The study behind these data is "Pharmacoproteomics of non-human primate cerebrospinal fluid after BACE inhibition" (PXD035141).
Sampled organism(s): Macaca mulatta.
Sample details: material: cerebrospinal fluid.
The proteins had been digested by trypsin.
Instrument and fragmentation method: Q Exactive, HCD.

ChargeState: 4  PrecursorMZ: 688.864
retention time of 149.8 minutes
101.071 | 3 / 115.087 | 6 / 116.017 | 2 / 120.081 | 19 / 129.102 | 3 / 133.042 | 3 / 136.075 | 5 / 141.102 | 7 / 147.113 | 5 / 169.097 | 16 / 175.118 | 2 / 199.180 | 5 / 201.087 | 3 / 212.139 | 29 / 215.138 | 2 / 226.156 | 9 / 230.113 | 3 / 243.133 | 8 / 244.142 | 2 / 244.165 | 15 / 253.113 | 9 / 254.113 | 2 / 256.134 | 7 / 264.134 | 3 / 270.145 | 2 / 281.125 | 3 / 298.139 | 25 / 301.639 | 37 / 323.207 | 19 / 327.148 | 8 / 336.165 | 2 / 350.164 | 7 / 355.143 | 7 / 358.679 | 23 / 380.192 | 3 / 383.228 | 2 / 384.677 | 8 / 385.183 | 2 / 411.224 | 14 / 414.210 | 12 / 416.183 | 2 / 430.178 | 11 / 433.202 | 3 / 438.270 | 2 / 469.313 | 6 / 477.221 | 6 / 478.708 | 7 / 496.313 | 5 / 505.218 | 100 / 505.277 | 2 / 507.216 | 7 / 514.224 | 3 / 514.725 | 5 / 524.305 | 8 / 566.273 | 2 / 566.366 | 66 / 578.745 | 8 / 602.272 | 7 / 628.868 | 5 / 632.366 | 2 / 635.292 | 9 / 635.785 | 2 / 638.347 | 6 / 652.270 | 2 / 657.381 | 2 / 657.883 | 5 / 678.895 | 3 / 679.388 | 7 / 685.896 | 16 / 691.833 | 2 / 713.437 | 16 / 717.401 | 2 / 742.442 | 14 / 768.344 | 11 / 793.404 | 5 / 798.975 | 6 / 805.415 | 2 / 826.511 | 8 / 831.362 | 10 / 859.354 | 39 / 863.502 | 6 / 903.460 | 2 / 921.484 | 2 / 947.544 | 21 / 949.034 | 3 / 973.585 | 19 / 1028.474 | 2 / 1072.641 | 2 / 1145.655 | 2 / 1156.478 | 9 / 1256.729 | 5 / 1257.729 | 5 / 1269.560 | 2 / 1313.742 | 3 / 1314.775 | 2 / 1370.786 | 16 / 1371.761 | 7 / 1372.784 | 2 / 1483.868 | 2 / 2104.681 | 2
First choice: RSTC(cam)PPC(cam)PAELLGGPSVFLFPPKPK (confident, 99%)
Elemental formula: C126H198N32O33S2
What each peak is: 147.11 [y1]; 244.17 [y2]; 469.31 [y4]; 566.37 [y5]; 713.44 [y6]; 826.51 [y7]; 973.59 [y8]; 1072.64 [y9]; 1256.73 [y11]; 628.87 [y11^2+]; 1313.74 [y12]; 657.38 [y12^2+]; 1370.79 [y13]; 685.90 [y13^2+]; 1483.87 [y14]; 742.44 [y14^2+]; 798.98 [y15^2+]; 863.50 [y16^2+]; 947.54 [y18^2+]; 244.14 [b2]; 505.22 [b4]; 253.11 [b4^2+]; 602.27 [b5]; 301.64 [b5^2+]; 350.16 [b6^2+]; 859.35 [b7]; 430.18 [b7^2+]; 478.71 [b8^2+]; 514.22 [b9^2+]; 1156.48 [b10]; 578.75 [b10^2+]; 1269.56 [b11]; 635.29 [b11^2+]; 691.83 [b12^2+]; 129.10 [y1-H2O]; 226.16 [y2-H2O]; 477.22 [a4]; 831.36 [a7]; 141.10 [int(PA-CO)]; 169.10 [int(PA)]; 201.09 [int(AE)]; 215.14 [int(EL-CO)]; 243.13 [int(EL)]; 298.14 [int(PAE)]; 323.21 [int(PPK)]; 355.14 [int(C(cam)PP)]; 411.22 [int(PAEL)]; 505.28 [int(FLFP)]; 524.31 [int(PAELL)]; 120.08 [imm(F)]; 133.04 [imm(C(cam))]; 1257.73 [y11 isotope]